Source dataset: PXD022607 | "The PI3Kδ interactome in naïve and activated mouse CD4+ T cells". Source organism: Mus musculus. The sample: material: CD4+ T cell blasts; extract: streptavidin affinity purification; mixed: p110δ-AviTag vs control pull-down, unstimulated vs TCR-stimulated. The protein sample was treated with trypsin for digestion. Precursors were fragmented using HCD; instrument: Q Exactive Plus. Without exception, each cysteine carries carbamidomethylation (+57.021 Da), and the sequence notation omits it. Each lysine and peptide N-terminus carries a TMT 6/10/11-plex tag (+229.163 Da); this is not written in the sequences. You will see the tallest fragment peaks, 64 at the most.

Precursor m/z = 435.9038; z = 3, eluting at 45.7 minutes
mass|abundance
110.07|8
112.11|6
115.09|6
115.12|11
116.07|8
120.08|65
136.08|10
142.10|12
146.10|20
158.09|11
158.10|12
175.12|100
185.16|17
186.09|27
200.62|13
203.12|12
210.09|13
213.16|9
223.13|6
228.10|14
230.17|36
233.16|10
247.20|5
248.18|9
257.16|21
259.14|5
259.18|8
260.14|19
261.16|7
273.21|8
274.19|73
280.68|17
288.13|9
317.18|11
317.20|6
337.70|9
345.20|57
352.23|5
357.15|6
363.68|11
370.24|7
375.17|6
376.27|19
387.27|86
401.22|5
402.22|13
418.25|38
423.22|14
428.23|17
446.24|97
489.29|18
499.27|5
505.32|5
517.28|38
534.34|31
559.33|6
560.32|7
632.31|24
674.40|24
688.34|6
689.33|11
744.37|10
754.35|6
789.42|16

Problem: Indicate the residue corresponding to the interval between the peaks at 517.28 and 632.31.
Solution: The distance between the peaks is 115.03, which fits the residue mass of aspartate (D), 115.03.

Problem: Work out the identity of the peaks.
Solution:
175.12	y1
446.24	b2
387.27	y3
274.19	y2
120.08	imm F
345.20	b1
517.28	b3
418.25	a2
230.17	whole tag
534.34	y4
632.31	b4
674.40	y6
257.16	y2-NH3
489.29	a3
185.16	int(LV-CO)
428.23	b2-H2O
789.42	y7
689.33	b5
158.09	y1-NH3
233.16	int(FL-CO)
288.13	int(GT[Dehydrated]F)
337.70	y6²⁺
213.16	int(LV)
261.16	int(FL)
370.24	y3-NH3
317.20	a1
754.35	b6-H2O
401.22	int(GT[Dehydrated]FL)
499.27	b3-H2O

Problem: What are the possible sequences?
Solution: DTADGT[Dehydrated]FLVR 90%